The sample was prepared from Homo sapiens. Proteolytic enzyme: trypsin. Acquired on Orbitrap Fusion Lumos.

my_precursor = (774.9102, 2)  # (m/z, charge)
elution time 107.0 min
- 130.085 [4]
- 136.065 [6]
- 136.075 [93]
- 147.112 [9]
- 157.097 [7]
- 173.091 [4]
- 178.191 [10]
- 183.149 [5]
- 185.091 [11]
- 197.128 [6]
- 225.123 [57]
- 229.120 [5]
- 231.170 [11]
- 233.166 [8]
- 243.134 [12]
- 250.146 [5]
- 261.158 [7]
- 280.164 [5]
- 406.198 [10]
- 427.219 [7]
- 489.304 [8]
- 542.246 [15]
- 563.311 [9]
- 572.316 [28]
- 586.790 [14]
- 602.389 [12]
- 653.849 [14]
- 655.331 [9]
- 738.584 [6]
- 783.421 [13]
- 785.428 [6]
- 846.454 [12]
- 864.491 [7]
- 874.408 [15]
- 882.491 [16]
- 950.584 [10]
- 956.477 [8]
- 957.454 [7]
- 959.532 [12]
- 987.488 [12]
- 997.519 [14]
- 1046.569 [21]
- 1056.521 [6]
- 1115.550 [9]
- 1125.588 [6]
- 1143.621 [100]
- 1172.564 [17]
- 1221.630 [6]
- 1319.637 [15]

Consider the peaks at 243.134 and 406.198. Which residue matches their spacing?
The separation is 163.064, consistent with tyrosine (Y) at residue mass 163.063.

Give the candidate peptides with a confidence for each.
[Acetyl]-SLYPSLEDLKVDK, 0.99

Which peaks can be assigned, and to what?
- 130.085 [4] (y1-17)
- 136.065 [6] (?)
- 136.075 [93] (Imm-Y)
- 147.112 [9] (y1)
- 157.097 [7] (internal PS-28)
- 173.091 [4] (?)
- 178.191 [10] (?)
- 183.149 [5] (?)
- 185.091 [11] (internal PS)
- 197.128 [6] (?)
- 225.123 [57] (b2-18)
- 229.120 [5] (internal DL)
- 231.170 [11] (?)
- 233.166 [8] (?)
- 243.134 [12] (b2)
- 250.146 [5] (?)
- 261.158 [7] (?)
- 280.164 [5] (?)
- 406.198 [10] (b3)
- 427.219 [7] (internal PSLE)
- 489.304 [8] (y4)
- 542.246 [15] (internal PSLED)
- 563.311 [9] (y10-18(2+))
- 572.316 [28] (y10(2+))
- 586.790 [14] (?)
- 602.389 [12] (y5)
- 653.849 [14] (y11(2+))
- 655.331 [9] (internal PSLEDL)
- 738.584 [6] (?)
- 783.421 [13] (?)
- 785.428 [6] (?)
- 846.454 [12] (y7)
- 864.491 [7] (?)
- 874.408 [15] (?)
- 882.491 [16] (?)
- 950.584 [10] (?)
- 956.477 [8] (?)
- 957.454 [7] (?)
- 959.532 [12] (y8)
- 987.488 [12] (?)
- 997.519 [14] (?)
- 1046.569 [21] (y9)
- 1056.521 [6] (?)
- 1115.550 [9] (?)
- 1125.588 [6] (?)
- 1143.621 [100] (y10)
- 1172.564 [17] (?)
- 1221.630 [6] (?)
- 1319.637 [15] (?)

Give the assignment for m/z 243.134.
The identity of the m/z 243.134 peak is b2: the first 2 residues (SL), charge 1+.